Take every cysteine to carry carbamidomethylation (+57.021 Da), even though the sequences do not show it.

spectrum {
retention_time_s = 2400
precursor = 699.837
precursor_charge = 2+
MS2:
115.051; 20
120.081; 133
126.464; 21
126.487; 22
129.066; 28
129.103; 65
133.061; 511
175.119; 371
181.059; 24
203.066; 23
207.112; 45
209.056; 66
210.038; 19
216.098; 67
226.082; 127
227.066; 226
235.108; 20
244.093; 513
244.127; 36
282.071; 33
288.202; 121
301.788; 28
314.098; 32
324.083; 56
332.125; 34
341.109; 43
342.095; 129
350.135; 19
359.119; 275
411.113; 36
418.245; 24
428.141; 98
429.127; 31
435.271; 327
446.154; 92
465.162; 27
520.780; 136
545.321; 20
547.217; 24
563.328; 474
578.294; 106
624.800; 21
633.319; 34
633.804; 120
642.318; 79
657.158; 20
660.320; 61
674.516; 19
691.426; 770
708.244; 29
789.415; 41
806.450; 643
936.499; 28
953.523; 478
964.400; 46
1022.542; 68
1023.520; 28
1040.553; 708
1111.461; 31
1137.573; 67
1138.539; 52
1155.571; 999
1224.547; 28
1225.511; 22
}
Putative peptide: DQDSFDKQFLR (confidence 0.99)
Modifications: none | Monoisotopic mass: 1397.6575 Da | From protein: Phosphoribosylaminoimidazole-succinocarboxamide synthase (SMACR_02892, A0A8S8ZIL8) | Organism: Sordaria macrospora | Residues whose order the peaks leave open: none
Interpreted peaks: 175.119 = y1; 288.202 = y2; 435.271 = y3; 563.328 = y4; 691.426 = y5; 806.450 = y6; 953.523 = y7; 1040.553 = y8; 520.780 = y8(2+); 1155.571 = y9; 578.294 = y9(2+); 642.318 = y10(2+); 244.093 = b2; 359.119 = b3; 446.154 = b4; 708.244 = b6; 964.400 = b8; 1111.461 = b9; 1224.547 = b10; 418.245 = y3-17; 545.321 = y4-18; 789.415 = y6-17; 936.499 = y7-17; 1022.542 = y8-18; 1023.520 = y8-17; 1137.573 = y9-18; 1138.539 = y9-17; 633.319 = y10-18(2+); 633.804 = y10-17(2+); 226.082 = b2-18; 227.066 = b2-17; 341.109 = b3-18; 342.095 = b3-17; 428.141 = b4-18; 429.127 = b4-17; 216.098 = a2; 203.066 = internal DS; 207.112 = internal SF-28; 235.108 = internal SF; 244.127 = internal DK; 332.125 = internal DSF-18; 350.135 = internal DSF; 465.162 = internal DSFD; 120.081 = immonium F

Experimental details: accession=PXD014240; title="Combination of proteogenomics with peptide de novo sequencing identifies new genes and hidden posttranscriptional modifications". The sample derives from Sordaria macrospora. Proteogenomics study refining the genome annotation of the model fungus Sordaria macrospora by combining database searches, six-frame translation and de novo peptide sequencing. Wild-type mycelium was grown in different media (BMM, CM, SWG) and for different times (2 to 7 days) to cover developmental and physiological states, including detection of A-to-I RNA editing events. Recorded for this sample: strain: R19027 (wild type); genotype: wild type; genome: PRJNA391581; material: mycelium; time: 7 days; medium: BMM liquid medium; method: trypsin digestion, pH 8. Proteins were proteolysed with trypsin.